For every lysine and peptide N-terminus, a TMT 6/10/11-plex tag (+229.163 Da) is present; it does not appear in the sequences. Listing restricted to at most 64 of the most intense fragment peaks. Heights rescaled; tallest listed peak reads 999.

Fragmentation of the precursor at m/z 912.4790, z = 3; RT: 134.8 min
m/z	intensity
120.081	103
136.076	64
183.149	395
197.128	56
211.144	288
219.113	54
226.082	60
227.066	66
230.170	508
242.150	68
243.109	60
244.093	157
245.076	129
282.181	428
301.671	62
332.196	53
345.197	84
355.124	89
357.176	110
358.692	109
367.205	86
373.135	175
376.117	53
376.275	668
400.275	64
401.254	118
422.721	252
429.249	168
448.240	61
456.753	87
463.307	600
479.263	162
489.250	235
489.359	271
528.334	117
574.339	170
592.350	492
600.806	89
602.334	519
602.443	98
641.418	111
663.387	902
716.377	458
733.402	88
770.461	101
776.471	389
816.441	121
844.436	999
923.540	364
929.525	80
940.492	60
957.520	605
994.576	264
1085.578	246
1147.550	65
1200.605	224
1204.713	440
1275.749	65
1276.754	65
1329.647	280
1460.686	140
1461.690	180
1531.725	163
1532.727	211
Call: DSGLNQLQDEMAPIAFIAESK [confident]
Mods: only the fixed ones; Formula: C114[13C]8H197N27[15N]2O39S; Precursor error: -3.7 ppm; Backbone bonds with an ion: 18 of 20; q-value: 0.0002; Observed mass: 2734.415 Da; Stretches of unproven order: S2-G3, P13-I14
Assignments:
120.081	103	imm(F)
136.076	64	?
183.149	395	int. PI-CO
197.128	56	?
211.144	288	int. PI
219.113	54	int. AF
226.082	60	?
227.066	66	int. DE-H2O
230.170	508	whole tag
242.150	68	int. QL
243.109	60	int. NQ
244.093	157	int. QD
245.076	129	int. DE
282.181	428	int. API
301.671	62	?
332.196	53	y4 2+
345.197	84	b1
355.124	89	int. QDE-H2O
357.176	110	int. LQD
358.692	109	?
367.205	86	?
373.135	175	int. QDE
376.117	53	int. DEM
376.275	668	y1
400.275	64	?
401.254	118	?
422.721	252	?
429.249	168	int. PIAF
448.240	61	?
456.753	87	?
463.307	600	y2
479.263	162	?
489.250	235	b3
489.359	271	?
528.334	117	?
574.339	170	y3-H2O
592.350	492	y3
600.806	89	?
602.334	519	b4
602.443	98	?
641.418	111	?
663.387	902	y4
716.377	458	b5
733.402	88	?
770.461	101	?
776.471	389	y5
816.441	121	a6
844.436	999	b6
923.540	364	y6
929.525	80	a7
940.492	60	b7-NH3
957.520	605	b7
994.576	264	y7
1085.578	246	b8
1147.550	65	?
1200.605	224	b9
1204.713	440	y9
1275.749	65	y10
1276.754	65	y10 iso1
1329.647	280	b10
1460.686	140	b11
1461.690	180	b11 iso1
1531.725	163	b12
1532.727	211	b12 iso1

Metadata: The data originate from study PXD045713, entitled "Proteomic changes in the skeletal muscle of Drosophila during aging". Organism of origin: Drosophila melanogaster. Recorded for this sample: run type: fraction series; strain: w1118; material: thorax (skeletal muscle), male; mixed conditions: age 1 week and 8 weeks; fraction: 15. enzyme=trypsin. Mass spectrometer Orbitrap Fusion, fragmentation HCD.